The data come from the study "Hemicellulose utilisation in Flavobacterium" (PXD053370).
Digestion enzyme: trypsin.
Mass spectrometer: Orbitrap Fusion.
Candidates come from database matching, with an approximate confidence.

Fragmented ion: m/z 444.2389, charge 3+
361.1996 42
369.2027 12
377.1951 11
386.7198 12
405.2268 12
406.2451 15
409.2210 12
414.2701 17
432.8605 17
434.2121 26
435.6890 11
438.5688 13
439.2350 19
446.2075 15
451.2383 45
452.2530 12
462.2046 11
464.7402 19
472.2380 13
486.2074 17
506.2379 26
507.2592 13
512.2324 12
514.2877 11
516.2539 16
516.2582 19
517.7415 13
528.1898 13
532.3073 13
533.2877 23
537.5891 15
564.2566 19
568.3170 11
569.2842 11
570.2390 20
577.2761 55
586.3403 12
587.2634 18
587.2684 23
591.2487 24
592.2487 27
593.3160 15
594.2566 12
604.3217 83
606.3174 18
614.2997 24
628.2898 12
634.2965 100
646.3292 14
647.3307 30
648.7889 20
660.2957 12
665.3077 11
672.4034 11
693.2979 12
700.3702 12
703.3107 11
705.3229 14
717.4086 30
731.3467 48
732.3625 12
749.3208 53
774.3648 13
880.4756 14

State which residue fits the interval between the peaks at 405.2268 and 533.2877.
Peak-to-peak difference 128.0609; matches glutamine (Q), residue mass 128.0586.

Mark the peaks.
y3+ = 405.2268 | b4-NH3+ = 434.2121 | precursor-NH3+++ = 438.5688 | b4+ = 451.2383 | int ANHY = 486.2074 | y4-NH3+ = 516.2582 | y4+ = 533.2877 | y5+ = 604.3217 | b5+ = 614.2997 | y6-NH3+ = 700.3702 | y6+ = 717.4086 | y7+ = 880.4756

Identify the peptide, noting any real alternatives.
KANHYLAQMVR (0.99)

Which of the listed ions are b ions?
b4 and b5.